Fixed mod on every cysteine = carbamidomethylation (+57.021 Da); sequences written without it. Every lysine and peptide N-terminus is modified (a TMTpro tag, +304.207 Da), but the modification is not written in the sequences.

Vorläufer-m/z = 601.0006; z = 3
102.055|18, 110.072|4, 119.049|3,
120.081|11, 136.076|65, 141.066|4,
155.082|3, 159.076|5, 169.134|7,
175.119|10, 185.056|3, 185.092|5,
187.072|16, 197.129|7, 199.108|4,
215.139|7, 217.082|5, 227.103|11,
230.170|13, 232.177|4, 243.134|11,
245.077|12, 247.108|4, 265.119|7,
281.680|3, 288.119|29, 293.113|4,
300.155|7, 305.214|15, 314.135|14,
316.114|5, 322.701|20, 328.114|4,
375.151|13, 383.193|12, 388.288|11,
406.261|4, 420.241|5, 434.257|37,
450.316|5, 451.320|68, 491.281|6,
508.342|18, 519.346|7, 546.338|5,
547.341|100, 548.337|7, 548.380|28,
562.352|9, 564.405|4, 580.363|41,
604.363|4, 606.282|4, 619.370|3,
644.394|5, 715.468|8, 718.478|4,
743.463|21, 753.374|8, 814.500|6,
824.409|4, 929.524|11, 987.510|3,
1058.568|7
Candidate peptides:
#1 ELPVADEYEK (prob. 99%)
PTMs: only the fixed ones
Calculated monoisotopic mass: 1799.9802 Da
Share of listed intensity explained: 62%
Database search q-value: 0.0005
Residues the ladder does not order: none
Peak assignments:
102.055|18 immonium E, 110.072|4 unassigned, 119.049|3 unassigned,
120.081|11 unassigned, 136.076|65 immonium Y, 141.066|4 unassigned,
155.082|3 unassigned, 159.076|5 int. AD-CO, 169.134|7 int. PV-CO,
175.119|10 unassigned, 185.056|3 unassigned, 185.092|5 unassigned,
187.072|16 int. AD, 197.129|7 int. PV, 199.108|4 unassigned,
215.139|7 unassigned, 217.082|5 int. DE-CO, 227.103|11 unassigned,
230.170|13 unassigned, 232.177|4 unassigned, 243.134|11 unassigned,
245.077|12 int. DE, 247.108|4 unassigned, 265.119|7 int. EY-CO,
281.680|3 y2-H2O 2+, 288.119|29 unassigned, 293.113|4 int. EY,
300.155|7 unassigned, 305.214|15 whole tag, 314.135|14 unassigned,
316.114|5 int. ADE, 322.701|20 unassigned, 328.114|4 unassigned,
375.151|13 unassigned, 383.193|12 int. PVAD, 388.288|11 unassigned,
406.261|4 a1, 420.241|5 unassigned, 434.257|37 b1,
450.316|5 unassigned, 451.320|68 y1, 491.281|6 unassigned,
508.342|18 unassigned, 519.346|7 a2, 546.338|5 unassigned,
547.341|100 b2, 548.337|7 unassigned, 548.380|28 unassigned,
562.352|9 y2-H2O, 564.405|4 unassigned, 580.363|41 y2,
604.363|4 unassigned, 606.282|4 unassigned, 619.370|3 unassigned,
644.394|5 b3, 715.468|8 a4, 718.478|4 unassigned,
743.463|21 b4, 753.374|8 unassigned, 814.500|6 b5,
824.409|4 unassigned, 929.524|11 b6, 987.510|3 unassigned,
1058.568|7 b7

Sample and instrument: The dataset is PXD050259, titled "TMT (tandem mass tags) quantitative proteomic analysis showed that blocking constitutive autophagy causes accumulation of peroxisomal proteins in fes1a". The sample was sourced from Arabidopsis thaliana. Recorded for this sample: material: seedlings; medium: MS solid medium. Protease for the digest: trypsin. Acquisition details: instrument Q Exactive HF, fragmentation HCD.